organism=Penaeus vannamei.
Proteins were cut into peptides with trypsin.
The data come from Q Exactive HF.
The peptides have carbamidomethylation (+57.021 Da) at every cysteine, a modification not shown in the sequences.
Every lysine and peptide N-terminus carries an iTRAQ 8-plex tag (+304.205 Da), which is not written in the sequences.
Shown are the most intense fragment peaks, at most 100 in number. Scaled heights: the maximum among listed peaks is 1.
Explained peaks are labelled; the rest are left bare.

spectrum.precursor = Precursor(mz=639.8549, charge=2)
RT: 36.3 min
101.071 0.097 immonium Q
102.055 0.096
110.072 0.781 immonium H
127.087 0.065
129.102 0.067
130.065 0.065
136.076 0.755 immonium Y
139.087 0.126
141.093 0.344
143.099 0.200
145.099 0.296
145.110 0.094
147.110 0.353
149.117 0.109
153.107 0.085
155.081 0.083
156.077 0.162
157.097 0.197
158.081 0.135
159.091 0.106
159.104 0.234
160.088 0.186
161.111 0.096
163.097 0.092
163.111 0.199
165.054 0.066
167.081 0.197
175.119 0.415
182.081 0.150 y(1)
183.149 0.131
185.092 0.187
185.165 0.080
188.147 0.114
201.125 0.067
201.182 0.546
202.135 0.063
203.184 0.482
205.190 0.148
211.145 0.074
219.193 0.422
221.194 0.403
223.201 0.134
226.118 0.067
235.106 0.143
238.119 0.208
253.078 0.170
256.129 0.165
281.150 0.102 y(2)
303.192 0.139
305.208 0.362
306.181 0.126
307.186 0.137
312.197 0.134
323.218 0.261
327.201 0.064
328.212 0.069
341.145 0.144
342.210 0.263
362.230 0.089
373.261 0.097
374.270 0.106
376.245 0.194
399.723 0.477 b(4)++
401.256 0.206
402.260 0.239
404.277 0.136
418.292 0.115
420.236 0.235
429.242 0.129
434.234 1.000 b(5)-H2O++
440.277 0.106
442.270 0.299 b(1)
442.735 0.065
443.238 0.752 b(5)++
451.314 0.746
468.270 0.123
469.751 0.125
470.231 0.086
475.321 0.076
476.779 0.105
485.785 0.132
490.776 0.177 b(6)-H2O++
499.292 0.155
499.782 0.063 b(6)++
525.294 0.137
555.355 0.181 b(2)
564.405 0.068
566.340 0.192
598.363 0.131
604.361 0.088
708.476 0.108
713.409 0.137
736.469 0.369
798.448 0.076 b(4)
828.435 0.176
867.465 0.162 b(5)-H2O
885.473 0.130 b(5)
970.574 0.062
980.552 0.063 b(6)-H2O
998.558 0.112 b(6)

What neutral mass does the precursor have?
Applying (m/z − 1.00728) × 2 yields 1277.695 Da.

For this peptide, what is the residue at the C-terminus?
Tyrosine, written Y.

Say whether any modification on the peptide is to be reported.
Nope.

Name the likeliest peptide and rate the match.
1. HLQDSLVY | very high, 98%

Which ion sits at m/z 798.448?
Ion b(4) is the peak at m/z 798.448: the first 4 residues (HLQD), charge 1+.